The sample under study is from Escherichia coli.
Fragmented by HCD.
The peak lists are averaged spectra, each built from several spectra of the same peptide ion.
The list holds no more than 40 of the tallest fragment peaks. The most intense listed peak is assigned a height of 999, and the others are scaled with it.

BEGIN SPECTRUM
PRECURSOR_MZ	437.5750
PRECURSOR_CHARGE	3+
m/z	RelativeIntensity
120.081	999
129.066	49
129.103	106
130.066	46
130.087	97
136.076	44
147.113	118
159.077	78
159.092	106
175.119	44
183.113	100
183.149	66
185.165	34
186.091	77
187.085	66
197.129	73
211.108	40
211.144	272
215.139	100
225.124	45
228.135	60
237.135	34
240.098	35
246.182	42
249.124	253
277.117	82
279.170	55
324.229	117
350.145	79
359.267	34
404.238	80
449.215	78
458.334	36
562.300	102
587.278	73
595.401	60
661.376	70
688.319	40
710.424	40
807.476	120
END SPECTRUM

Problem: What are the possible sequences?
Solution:
1. FELNPDHVLVK: secure

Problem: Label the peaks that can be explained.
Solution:
imm. F	120.081
a2	249.124
y7	807.476
y1	147.113
y1-H2O	129.103
internal PDHVL	562.300
y1-NH3	130.087
b2	277.117
y7(2+)	404.238
internal PDH	350.145
internal PDHV	449.215
internal PDHVLV	661.376
internal LN	228.135
y5	595.401
y2	246.182
y6	710.424
y4	458.334
internal HV	237.135
y3	359.267